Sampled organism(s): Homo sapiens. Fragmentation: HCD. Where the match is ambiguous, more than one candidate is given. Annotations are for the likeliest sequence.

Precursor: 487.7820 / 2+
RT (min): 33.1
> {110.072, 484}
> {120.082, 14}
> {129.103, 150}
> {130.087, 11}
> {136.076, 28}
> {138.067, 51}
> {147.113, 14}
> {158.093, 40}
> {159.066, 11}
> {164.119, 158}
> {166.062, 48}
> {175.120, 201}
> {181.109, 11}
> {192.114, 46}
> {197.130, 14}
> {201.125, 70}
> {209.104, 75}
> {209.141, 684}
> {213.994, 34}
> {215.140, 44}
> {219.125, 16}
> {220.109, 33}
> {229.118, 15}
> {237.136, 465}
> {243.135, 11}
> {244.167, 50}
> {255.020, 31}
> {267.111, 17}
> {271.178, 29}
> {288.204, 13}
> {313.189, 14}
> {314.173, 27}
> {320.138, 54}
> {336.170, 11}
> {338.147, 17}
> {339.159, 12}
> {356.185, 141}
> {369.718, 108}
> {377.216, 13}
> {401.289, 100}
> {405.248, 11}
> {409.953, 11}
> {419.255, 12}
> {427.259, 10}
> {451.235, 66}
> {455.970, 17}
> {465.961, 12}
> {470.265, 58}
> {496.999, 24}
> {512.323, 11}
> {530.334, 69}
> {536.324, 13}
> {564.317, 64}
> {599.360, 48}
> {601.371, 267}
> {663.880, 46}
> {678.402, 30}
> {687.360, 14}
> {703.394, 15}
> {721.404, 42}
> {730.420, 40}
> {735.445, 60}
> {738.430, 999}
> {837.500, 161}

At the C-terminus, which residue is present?
That is arginine (R).

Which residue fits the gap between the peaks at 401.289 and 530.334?
The gap amounts to 129.045; the matching residue is glutamate (E) at residue mass 129.043.

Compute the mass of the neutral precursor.
A neutral mass of 973.549 Da follows from (m/z − 1.00728) × 2.

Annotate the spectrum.
y1 = 175.120, y2 = 288.204, y3 = 401.289, y4 = 530.334, y5 = 601.371, y6 = 738.430, y6²⁺ = 369.718, y7 = 837.500, y7²⁺ = 419.255, b2 = 237.136, b6 = 687.360, y1-NH3 = 158.093, y2-NH3 = 271.178, y4-H2O = 512.323, y6-NH3 = 721.404, b2-H2O = 219.125, b3-H2O = 356.185, a2 = 209.141, internal HA-CO = 181.109, internal HA = 209.104, internal EL-CO = 215.140, internal EL = 243.135, internal AEL = 314.173, internal HAE-H2O = 320.138, internal HAE = 338.147, internal AELL = 427.259, internal HAEL = 451.235, Imm-H = 110.072

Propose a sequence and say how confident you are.
1. HVHAELLR - firm